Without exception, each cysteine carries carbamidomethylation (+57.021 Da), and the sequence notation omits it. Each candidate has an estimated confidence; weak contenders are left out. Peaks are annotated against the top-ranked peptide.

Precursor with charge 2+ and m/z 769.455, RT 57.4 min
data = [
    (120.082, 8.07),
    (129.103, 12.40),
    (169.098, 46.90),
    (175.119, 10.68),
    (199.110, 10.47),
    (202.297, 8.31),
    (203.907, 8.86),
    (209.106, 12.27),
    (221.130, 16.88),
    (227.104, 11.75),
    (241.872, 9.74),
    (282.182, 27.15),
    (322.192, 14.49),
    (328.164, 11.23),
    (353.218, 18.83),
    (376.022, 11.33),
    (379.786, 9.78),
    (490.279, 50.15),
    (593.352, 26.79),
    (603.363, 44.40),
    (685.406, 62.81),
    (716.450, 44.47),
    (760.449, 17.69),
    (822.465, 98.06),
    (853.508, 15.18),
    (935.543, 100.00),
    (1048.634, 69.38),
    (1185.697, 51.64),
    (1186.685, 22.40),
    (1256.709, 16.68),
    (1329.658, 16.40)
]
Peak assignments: y1 175.119 | y6 685.406 | y7 822.465 | y8 935.543 | y9 1048.634 | y10 1185.697 | y10^2+ 593.352 | y11 1256.709 | b2 169.098 | b3 282.182 | b4 353.218 | b5 490.279 | b6 603.363 | b7 716.450 | b8 853.508 | parent-H2O^2+ 760.449 | internal AH 209.106
Proposed sequence: PAIAHLIHSLNPVR 0.99
Modifications: none
Elemental formula: C70H116N22O17
From protein: Probable serine carboxypeptidase CPVL (CPVL, Q9H3G5)
Neutral mass: 1536.895 Da
Order taken from the database: P1-A2, S9-V13

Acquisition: The sample was taken from Homo sapiens. Fragmented using HCD.